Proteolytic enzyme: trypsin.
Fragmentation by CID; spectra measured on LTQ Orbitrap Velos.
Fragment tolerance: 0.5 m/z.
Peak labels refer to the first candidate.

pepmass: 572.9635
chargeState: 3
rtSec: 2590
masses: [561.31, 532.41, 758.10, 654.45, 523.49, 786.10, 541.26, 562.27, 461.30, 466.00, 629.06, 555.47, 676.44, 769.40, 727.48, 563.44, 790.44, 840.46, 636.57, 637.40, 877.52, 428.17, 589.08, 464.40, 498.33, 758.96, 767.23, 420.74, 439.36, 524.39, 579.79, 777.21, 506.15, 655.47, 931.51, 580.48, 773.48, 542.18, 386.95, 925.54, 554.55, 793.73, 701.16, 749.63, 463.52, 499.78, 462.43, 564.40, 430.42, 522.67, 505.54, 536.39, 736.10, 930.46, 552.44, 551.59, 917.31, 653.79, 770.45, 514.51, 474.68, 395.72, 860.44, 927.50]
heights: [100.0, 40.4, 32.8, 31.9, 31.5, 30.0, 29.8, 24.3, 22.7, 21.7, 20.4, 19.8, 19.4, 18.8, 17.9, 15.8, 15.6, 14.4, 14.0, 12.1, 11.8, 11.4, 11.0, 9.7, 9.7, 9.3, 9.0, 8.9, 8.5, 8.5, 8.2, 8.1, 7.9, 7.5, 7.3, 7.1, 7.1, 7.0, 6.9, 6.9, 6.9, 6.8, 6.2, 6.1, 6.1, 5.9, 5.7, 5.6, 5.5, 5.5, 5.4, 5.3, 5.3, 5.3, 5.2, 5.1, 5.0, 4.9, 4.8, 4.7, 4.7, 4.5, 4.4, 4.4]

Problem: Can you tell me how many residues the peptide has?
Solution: Residues: 17.

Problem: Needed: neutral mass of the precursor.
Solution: 1715.869 Da, calculated as (m/z − 1.00728) × 3.

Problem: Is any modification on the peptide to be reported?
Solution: Nope.

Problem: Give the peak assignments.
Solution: y5+ 461.30, y7+ +NT 676.44, y8+ +N 790.44, y8++ 395.72, y9+ +S 877.52, y9++ 439.36, y11++ +DA 532.41, y12++ +I 589.08, y15++ +NEI 767.23, b4+ 428.17, b5+ +I 541.26, b6+ +I 654.45, b7+ +D 769.40, b8+ +A 840.46, b8++ 420.74, b9+ +S 927.50, b9++ 464.40, b12++ +NNT 629.06, b16++ 786.10, y15-H2O++ 758.10, b15-H2O++ 727.48, y5+ iso1 462.43, b5+ iso1 542.18, b6+ iso1 655.47, b7+ iso1 770.45

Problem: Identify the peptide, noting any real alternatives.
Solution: LANEIIDASNNTGSAVK - 0.99

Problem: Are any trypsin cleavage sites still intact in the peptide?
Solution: Zero.

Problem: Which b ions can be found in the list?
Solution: b4, b5, b6, b7, b8, b9, b12 and b16.

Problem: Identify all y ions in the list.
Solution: y5, y7, y8, y9, y11, y12 and y15.

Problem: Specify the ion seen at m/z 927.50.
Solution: m/z 927.50 corresponds to b9+, i.e. the first 9 residues (LANEIIDAS), charge 1+.